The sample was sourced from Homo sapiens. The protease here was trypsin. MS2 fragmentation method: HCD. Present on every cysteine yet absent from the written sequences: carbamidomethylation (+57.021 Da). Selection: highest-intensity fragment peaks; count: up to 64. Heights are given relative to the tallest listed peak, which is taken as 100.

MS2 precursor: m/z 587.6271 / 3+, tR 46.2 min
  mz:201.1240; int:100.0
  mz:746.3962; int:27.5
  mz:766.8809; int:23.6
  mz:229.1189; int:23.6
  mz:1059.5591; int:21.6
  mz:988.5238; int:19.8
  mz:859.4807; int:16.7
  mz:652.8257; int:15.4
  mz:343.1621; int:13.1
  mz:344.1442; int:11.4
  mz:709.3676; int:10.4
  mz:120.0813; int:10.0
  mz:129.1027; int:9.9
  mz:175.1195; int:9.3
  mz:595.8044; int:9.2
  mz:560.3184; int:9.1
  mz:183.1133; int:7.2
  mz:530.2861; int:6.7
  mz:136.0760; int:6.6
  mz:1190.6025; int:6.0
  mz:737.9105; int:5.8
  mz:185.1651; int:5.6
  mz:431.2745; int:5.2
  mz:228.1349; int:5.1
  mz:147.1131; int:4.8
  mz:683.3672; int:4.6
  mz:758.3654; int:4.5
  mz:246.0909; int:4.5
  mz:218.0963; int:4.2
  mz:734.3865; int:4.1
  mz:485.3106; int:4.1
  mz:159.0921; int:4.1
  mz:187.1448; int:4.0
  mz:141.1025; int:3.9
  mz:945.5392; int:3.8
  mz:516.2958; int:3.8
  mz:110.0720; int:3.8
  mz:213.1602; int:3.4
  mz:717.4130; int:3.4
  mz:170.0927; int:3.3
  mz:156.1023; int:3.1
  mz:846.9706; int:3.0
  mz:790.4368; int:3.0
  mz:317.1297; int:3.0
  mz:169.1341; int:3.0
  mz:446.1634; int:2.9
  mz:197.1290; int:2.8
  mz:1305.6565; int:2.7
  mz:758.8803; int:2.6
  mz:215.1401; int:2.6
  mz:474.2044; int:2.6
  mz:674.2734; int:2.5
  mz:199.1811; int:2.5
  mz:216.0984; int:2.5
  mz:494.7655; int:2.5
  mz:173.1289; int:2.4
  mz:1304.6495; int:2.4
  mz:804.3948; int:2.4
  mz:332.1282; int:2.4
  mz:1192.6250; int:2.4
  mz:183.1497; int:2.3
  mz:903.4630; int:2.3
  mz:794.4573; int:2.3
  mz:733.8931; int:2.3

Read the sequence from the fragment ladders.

For precursor m/z 587.6271 and charge 3+: neutral mass 1759.859 Da.

We read the y series from the C-terminus, starting from water plus a proton (19.018):
y1 175.1195: +156.1017 = R
y3 431.2745: +256.1550 = a mass that would fit K + Q
y4 560.3184: +129.0439 = E
y5 746.3962: +186.0778 = W
y6 859.4807: +113.0845 = L/I
y7 988.5238: +129.0431 = E
y8 1059.5591: +71.0353 = A
y9 1190.6025: +131.0434 = M
y10 1304.6495: +114.0470 = N
Subtracting the last y ion from MH+: 456.22 = unidentified residues

For the b series, read from the N-terminus and start from a proton (1.007):
b2 229.1189: +228.1116 = a mass that would fit D + L/I, or E + V, or M + P
b3 344.1442: +115.0253 = D

Between the cleavages of b 344.1442 and y 1304.6495, by the precursor mass: 113.08 = L/I

These singly charged ions give only part of the sequence: (228.1116 Da)DLNMAELWE(256.1550 Da)R. L = Leu or Ile.

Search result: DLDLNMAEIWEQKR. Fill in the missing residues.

228.1116: DL, 228.111 by calculation
256.1550: QK, 256.154 by calculation
Whole peptide: calculated 1759.856 Da, measured 1759.859.

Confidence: 99%
Fragment ions: 175.1195 y1, 431.2745 y3, 560.3184 y4, 746.3962 y5, 859.4807 y6, 988.5238 y7, 494.7655 y7^2+, 1059.5591 y8, 530.2861 y8^2+, 1190.6025 y9, 595.8044 y9^2+, 1304.6495 y10, 652.8257 y10^2+, 709.3676 y11^2+, 766.8809 y12^2+, 229.1189 b2, 344.1442 b3, 758.3654 y12-17^2+, 201.1240 a2, 218.0963 internal NM-28, 228.1349 internal LN, 246.0909 internal NM, 317.1297 internal NMA, 332.1282 internal MAE, 343.1621 internal DLN, 474.2044 internal DLNM, 159.0921 imm(W), 1305.6565 y10 isotope